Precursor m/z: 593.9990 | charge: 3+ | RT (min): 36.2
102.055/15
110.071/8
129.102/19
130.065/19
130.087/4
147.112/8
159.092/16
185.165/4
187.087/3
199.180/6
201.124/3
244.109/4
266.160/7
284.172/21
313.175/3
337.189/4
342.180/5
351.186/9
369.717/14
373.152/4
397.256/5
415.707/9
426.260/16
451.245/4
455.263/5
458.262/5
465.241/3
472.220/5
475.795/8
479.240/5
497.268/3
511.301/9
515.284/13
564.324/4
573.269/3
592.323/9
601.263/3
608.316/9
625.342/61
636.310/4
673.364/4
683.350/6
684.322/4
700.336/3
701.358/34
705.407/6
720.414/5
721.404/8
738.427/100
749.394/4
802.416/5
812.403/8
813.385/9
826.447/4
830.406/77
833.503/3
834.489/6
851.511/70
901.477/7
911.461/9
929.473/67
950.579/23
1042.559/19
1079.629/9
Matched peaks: 102.055: imm. E | 110.071: imm. H | 129.102: y1-H2O | 130.087: y1-NH3 | 147.112: y1 | 159.092: imm. W | 244.109: internal-GW | 266.160: y2-H2O | 284.172: y2 | 313.175: y5 2+ | 342.180: b6-H2O 2+ | 351.186: b6 2+ | 369.717: y6 2+ | 373.152: internal-GWE | 397.256: y3 | 415.707: b7 2+ | 426.260: y7 2+ | 455.263: internal-IINN | 458.262: b4 | 465.241: b8 2+ | 472.220: internal-DLGW | 475.795: y8 2+ | 479.240: internal-NNLH | 497.268: b5-H2O | 511.301: y4 | 515.284: b5 | 608.316: y5-NH3 | 625.342: y5 | 673.364: a6 | 683.350: b6-H2O | 701.358: b6 | 721.404: y6-NH3 | 738.427: y6 | 802.416: a7 | 813.385: b7-NH3 | 826.447: y14 2+ | 830.406: b7 | 834.489: y7-NH3 | 851.511: y7 | 901.477: a8 | 911.461: b8-H2O | 929.473: b8 | 950.579: y8 | 1042.559: b9 | 1079.629: y9
Best candidate: KTDLGWEVIINNLHK
Confidence: 99%
Alternatives: none close
Calculated mass: 1778.9679 Da | Precursor mass error: +4.1 ppm | Share of listed intensity explained: 88% | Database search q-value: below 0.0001 | Neutral mass: 1778.975 Da | Order taken from the database: T2-L4

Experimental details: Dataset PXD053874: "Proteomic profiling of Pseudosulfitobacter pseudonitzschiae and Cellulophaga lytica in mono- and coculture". Species in the dataset: Cellulophaga lytica and Pseudosulfitobacter pseudonitzschiae. The study examines how coculture on agar affects the proteomes of the marine bacteria Pseudosulfitobacter pseudonitzschiae SW and Cellulophaga lytica PlyA2, which interact through microbial hitchhiking. Monocultures of each strain and cocultures were grown on rich marine agar, with four biological replicate plates per condition, and analysed by label-free shotgun proteomics. Conditions of this sample: material: cells from agar colonies; medium: RMAR agar (1.2% agar). Digestion enzyme: trypsin. Acquired on Orbitrap Exploris 480 with HCD.